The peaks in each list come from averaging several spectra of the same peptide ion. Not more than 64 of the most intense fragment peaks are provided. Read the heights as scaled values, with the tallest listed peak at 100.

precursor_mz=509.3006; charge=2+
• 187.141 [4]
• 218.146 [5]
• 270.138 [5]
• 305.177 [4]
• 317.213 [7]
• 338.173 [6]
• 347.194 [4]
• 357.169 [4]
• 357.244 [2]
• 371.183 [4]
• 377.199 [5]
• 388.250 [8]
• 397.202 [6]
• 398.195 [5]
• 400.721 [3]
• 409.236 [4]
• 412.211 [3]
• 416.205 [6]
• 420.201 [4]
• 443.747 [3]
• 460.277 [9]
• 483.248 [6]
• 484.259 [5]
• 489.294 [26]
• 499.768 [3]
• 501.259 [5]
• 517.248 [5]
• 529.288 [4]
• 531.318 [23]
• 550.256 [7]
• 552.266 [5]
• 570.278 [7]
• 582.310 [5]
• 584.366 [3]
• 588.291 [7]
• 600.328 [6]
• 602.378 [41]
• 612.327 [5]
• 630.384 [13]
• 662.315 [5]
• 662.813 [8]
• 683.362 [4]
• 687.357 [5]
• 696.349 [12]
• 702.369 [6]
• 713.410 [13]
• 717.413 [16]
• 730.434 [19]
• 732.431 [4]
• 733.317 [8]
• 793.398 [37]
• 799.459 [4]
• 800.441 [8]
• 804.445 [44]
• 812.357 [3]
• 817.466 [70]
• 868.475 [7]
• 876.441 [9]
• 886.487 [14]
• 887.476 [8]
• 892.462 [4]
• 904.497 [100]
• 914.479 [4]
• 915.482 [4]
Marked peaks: 218.146 (y2), 317.213 (y3), 388.250 (y4), 489.294 (y5), 602.378 (y6), 730.434 (y7), 817.466 (y8), 409.236 (y8(2+)), 904.497 (y9), 416.205 (b4), 529.288 (b5), 800.441 (b8), 584.366 (y6-18), 713.410 (y7-17), 799.459 (y8-18), 400.721 (y8-17(2+)), 886.487 (y9-18), 887.476 (y9-17), 443.747 (y9-18(2+)), 270.138 (b3-18), 398.195 (b4-18), 612.327 (b6-18), 683.362 (b7-18)
Candidate: ISSQLTAVAK
Match probability: 99%
Next best: none found
Modifications: none | Molecular formula: C44H80N12O15 | Theoretical neutral mass: 1016.5866 Da | Intensity explained: 53% | Bond coverage: 8 of 9

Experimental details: The sample is from Zea mays. Fragmentation type: CID.